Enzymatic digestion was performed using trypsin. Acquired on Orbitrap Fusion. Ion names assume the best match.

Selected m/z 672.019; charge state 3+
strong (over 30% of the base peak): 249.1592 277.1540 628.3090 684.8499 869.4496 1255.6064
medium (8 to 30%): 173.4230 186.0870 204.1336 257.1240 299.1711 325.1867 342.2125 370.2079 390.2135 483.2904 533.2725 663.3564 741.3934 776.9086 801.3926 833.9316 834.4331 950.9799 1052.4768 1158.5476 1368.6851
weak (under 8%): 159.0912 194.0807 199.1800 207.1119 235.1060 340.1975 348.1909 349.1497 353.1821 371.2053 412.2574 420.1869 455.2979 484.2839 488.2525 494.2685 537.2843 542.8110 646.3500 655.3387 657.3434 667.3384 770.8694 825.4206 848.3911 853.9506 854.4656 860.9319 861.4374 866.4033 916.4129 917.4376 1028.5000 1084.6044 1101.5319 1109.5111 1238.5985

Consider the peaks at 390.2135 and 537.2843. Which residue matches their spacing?
Gap 147.0708: phenylalanine (F), residue mass 147.0684.

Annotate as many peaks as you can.
1255.6064 y11, 249.1592 a2, 628.3090 y11^2, 869.4496 y16^2, 684.8499 y12^2, 277.1540 b2, 370.2079 internal-ANAI, 257.1240 internal-ANA, 1368.6851 y12, 299.1711 internal-NAI, 834.4331 y15^2 iso1, 833.9316 y15^2, 950.9799 y17^2, 776.9086 y14^2, 186.0870 internal-AN, 741.3934 y13^2, 204.1336 y2, 325.1867 internal-LPGG, 801.3926 y6, 533.2725 b5, 1158.5476 y10, 390.2135 y3, 159.0912 imm(W), 916.4129 y7, 235.1060 internal-YA, 348.1909 b3, 861.4374 y16-NH3^2 iso1, 420.1869 internal-YANA, 349.1497 internal-YAN, 825.4206 y15-NH3^2, 646.3500 b6, 207.1119 internal-YA-CO, 412.2574 internal-NAIL, 340.1975 internal-PGGK, 860.9319 y16-NH3^2, 537.2843 y4, 1101.5319 y9

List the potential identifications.
LYANAILPGGKDYTFWGK - 99%

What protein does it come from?
Meso-diaminopimelate D-dehydrogenase (WMQ36_19065, A0ABV1D9K9, Enterocloster hominis), residues 133 to 150.